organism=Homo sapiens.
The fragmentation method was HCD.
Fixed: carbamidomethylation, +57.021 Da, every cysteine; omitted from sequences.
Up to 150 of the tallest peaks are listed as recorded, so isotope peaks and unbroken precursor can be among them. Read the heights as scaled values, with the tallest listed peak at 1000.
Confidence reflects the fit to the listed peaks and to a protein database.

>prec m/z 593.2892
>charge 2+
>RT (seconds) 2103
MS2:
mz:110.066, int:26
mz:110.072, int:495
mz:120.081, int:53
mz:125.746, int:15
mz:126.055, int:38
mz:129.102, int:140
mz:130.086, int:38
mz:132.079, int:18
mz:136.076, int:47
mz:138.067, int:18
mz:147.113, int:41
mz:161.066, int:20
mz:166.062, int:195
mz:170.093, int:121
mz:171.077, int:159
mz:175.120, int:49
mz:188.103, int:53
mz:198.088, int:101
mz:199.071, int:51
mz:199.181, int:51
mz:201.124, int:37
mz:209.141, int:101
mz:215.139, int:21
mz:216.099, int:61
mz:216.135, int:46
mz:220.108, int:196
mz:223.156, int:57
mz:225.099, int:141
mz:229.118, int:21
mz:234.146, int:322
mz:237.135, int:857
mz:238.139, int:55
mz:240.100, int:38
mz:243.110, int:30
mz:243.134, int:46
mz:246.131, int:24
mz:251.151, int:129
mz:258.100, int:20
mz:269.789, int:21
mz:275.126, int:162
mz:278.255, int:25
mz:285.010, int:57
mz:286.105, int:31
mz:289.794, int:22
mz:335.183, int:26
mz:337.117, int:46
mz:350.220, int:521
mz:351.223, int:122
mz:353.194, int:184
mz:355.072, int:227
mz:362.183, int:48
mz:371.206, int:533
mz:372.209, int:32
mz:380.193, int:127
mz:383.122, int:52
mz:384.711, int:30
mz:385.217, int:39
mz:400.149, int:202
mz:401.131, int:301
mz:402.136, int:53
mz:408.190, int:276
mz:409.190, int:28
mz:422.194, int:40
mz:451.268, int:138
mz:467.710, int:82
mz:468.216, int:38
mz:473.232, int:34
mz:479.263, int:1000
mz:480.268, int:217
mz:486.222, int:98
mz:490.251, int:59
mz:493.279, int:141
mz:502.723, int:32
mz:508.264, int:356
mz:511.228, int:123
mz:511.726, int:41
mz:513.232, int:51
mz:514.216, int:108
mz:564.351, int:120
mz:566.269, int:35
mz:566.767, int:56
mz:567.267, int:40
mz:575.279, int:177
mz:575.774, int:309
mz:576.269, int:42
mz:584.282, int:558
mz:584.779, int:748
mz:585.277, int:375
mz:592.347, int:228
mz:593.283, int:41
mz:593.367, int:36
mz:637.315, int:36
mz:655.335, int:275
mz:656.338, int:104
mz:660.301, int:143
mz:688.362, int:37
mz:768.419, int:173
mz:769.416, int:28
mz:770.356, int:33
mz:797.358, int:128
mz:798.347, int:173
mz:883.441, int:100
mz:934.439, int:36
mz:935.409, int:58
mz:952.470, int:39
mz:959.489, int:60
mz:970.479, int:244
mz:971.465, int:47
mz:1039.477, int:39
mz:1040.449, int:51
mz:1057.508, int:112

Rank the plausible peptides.
QSSDLFHHSK (99%)

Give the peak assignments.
{"147.113": "y1", "234.146": "y2", "371.206": "y3", "508.264": "y4", "655.335": "y5", "768.419": "y6", "384.711": "y6^2", "883.441": "y7", "970.479": "y8", "1057.508": "y9", "216.099": "b2", "408.190": "b7^2", "129.102": "y1-H2O", "130.086": "y1-NH3", "216.135": "y2-H2O", "353.194": "y3-H2O", "490.251": "y4-H2O", "952.470": "y8-H2O", "198.088": "b2-H2O", "199.071": "b2-NH3", "286.105": "b3-NH3", "400.149": "b4-H2O", "401.131": "b4-NH3", "513.232": "b5-H2O", "514.216": "b5-NH3", "660.301": "b6-H2O", "797.358": "b7-H2O", "798.347": "b7-NH3", "935.409": "b8-NH3", "467.710": "b8-H2O^2", "511.228": "b9-H2O^2", "188.103": "a2", "584.282": "precursor-H2O^2", "584.779": "precursor-NH3^2", "201.124": "int DL-CO", "225.099": "int HS", "229.118": "int DL", "275.126": "int HH", "422.194": "int FHH", "110.072": "imm(H)", "120.081": "imm(F)", "372.209": "y3 isotope", "402.136": "b4-NH3 isotope", "468.216": "b8-H2O^2 isotope", "511.726": "b9-H2O^2 isotope", "585.277": "precursor-NH3^2 isotope", "656.338": "y5 isotope", "769.416": "y6 isotope"}

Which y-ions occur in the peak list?
y1, y2, y3, y4, y5, y6, y7, y8 and y9.